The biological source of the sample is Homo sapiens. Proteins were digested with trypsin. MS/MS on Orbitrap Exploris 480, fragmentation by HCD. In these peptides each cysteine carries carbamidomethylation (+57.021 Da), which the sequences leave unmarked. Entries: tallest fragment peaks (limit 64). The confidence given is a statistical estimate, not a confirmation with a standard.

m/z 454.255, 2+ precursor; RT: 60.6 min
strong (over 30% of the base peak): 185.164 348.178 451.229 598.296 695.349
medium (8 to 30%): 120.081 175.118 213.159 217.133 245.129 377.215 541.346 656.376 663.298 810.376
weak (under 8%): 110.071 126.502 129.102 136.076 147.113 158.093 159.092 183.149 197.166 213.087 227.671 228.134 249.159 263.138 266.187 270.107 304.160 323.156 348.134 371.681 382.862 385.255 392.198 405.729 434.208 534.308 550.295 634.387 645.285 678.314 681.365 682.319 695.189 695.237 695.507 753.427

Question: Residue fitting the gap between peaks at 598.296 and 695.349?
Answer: With a residue mass of 97.053, proline (P) matches the gap of 97.053.

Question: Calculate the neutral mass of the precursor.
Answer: Using (m/z − 1.00728) × 2, the mass is 906.495 Da.

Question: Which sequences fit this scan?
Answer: VLPFFER, 99%

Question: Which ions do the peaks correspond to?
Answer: 120.081 (imm(F)) | 158.093 (y1-NH3+) | 175.118 (y1+) | 185.164 (a2+) | 213.159 (b2+) | 217.133 (internal PF-CO) | 245.129 (internal PF) | 304.160 (y2+) | 348.178 (y5++) | 392.198 (internal PFF) | 451.229 (y3+) | 598.296 (y4+) | 695.349 (y5+)